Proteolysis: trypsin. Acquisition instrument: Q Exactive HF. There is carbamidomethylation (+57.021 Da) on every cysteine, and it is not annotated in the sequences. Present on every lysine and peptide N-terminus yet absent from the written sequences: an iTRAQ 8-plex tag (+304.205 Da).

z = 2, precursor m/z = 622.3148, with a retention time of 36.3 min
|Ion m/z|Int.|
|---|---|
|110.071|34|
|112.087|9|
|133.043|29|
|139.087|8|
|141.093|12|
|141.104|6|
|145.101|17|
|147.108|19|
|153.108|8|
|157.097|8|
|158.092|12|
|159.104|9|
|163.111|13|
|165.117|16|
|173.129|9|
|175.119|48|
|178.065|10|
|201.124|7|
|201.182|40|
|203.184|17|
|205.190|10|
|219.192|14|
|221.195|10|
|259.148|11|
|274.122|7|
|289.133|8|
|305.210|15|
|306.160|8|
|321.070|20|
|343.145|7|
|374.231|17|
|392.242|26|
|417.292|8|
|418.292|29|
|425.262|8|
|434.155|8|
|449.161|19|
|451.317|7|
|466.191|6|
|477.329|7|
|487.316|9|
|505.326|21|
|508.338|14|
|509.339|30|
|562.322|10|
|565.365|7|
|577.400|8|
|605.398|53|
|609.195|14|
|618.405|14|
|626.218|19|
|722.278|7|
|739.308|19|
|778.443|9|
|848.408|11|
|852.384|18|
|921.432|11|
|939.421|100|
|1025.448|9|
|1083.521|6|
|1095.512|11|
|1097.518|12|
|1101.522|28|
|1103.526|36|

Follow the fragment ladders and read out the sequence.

The precursor's neutral mass is 1242.615 Da, given m/z 622.3148 and charge 2+.

y series, C-terminal residue first, counted from water plus a proton (19.018):
y1 175.119: +156.101 = R
y2 306.160: +131.041 = M
y3 466.191: +160.031 = C(+57.02)
y4 626.218: +160.027 = C(+57.02)
y5 739.308: +113.090 = L/I
y6 852.384: +113.076 = L/I
Taking the last y ion from MH+ leaves 391.24 = S with the terminal +304.21

Starting from a proton (1.007), the b series reads from the N-terminus:
b1 392.242: +391.235 = S with the terminal +304.21
b2 505.326: +113.084 = L/I
b3 618.405: +113.079 = L/I
b4 778.443: +160.038 = C(+57.02)
Difference between MH+ less water and the last b ion: 447.17 = an unassigned stretch

The matched peptide is SILCCMR, calculated mass 1242.619 Da. The ladders do not distinguish L from I.

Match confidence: high
Matched peaks: 112.09 imm. R-NH3, 133.04 imm. C(cam), 158.09 y1-NH3, 175.12 y1, 289.13 y2-NH3, 305.21 whole tag, 306.16 y2, 392.24 b1, 434.16 internal LCC, 449.16 y3-NH3, 466.19 y3, 477.33 a2, 487.32 b2-H2O, 505.33 b2, 609.20 y4-NH3, 618.41 b3, 626.22 y4, 722.28 y5-NH3, 739.31 y5, 778.44 b4, 852.38 y6